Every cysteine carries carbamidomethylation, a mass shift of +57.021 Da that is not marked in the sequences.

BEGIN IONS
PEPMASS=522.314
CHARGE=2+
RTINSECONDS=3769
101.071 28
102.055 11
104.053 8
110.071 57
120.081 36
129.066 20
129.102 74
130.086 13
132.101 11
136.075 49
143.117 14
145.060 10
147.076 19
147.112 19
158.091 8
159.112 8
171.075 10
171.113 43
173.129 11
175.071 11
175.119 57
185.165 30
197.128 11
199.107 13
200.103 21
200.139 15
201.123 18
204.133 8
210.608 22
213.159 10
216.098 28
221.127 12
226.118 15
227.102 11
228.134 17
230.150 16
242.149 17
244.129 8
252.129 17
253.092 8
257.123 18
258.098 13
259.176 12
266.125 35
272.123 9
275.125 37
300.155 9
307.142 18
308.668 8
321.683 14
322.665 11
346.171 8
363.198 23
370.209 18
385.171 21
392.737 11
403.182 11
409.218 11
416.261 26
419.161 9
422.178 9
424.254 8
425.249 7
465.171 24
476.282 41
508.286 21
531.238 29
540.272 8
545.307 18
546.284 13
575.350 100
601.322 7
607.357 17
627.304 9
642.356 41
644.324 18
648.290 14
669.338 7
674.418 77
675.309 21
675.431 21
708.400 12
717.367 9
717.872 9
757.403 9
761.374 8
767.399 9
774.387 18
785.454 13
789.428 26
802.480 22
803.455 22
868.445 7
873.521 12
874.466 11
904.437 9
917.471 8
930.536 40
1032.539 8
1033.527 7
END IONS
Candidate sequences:
1) LGAQVVITSR (99%)
Theoretical neutral mass: 1042.6135 Da | Bonds covered: 8 of 9 | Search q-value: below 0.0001 | Protein match: 2,4-dienoyl-CoA reductase, mitochondrial (DPMN_170479, A0A9D4DZC3) | Protein positions: 32-41 | Observed mass: 1042.613 Da
Peak identities: 101.071 (imm. Q), 143.117 (a2), 158.091 (y1-NH3), 171.113 (b2), 175.119 (y1), 242.149 (b3), 257.123 (internal-GAQ), 346.171 (y3-NH3), 363.198 (y3), 370.209 (b4), 392.737 (y7-H2O(2+)), 476.282 (y4), 575.350 (y5), 674.418 (y6), 785.454 (y7-NH3), 802.480 (y7), 873.521 (y8), 930.536 (y9)
Likely interfering peptide: HHQQLLVSGAVTKGDKDFPEAAVR, 5+, precursor 521.48. Ions: 275.125 (b2), 403.182 (b3), 416.261 (y4), 531.238 (b4), 545.307 (y5), 642.356 (y6), 644.324 (b5), 789.428 (y7), 1032.539 (y9)

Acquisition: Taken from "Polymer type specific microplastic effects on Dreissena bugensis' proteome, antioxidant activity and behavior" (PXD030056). This sample is of Dreissena rostriformis bugensis origin. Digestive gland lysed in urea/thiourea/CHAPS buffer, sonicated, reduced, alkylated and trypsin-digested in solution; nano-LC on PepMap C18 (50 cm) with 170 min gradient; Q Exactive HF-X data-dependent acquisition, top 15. Conditions of this sample: material: digestive gland. Enzyme: trypsin. MS instrument: Q Exactive HF-X.